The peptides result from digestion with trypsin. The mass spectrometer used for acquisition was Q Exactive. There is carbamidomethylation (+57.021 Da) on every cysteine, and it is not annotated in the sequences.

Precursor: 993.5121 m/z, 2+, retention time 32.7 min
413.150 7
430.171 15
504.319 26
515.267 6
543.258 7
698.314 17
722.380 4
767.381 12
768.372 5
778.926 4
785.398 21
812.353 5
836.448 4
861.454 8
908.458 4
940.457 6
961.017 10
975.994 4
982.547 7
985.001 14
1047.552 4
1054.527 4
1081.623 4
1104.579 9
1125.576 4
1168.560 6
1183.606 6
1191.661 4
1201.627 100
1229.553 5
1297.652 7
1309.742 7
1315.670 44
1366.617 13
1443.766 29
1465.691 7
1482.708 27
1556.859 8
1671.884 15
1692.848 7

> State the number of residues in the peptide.
It has 17 residues.

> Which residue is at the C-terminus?
Lysine (K)

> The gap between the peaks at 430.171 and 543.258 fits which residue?
With a residue mass of 113.084, leucine or isoleucine (L/I) matches the gap of 113.087.

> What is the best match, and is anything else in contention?
WQDIKNPGSVNQDPIFK - 99%

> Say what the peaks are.
- b3-NH3, 413.150
- b3, 430.171
- y4, 504.319
- y9-H2O^2, 515.267
- b4, 543.258
- y13^2, 722.380
- b6-H2O, 767.381
- b6-NH3, 768.372
- y14^2, 778.926
- b6, 785.398
- y15^2, 836.448
- y7, 861.454
- parent-NH3^2, 985.001
- y9, 1047.552
- y10, 1104.579
- b10, 1125.576
- y11-H2O, 1183.606
- y11, 1201.627
- y12-H2O, 1297.652
- y12, 1315.670
- y13, 1443.766
- b13-NH3, 1465.691
- b13, 1482.708
- y14, 1556.859
- y15, 1671.884
- b15, 1692.848

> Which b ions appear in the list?
b3, b4, b6, b10, b13 and b15.

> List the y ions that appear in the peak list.
y4, y7, y9, y10, y11, y12, y13, y14 and y15.

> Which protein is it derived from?
Chlorophyll a-b binding protein 4, chloroplastic (LHCA4, P27521), residues 158 to 174; it is shared, with other genes numbering 1.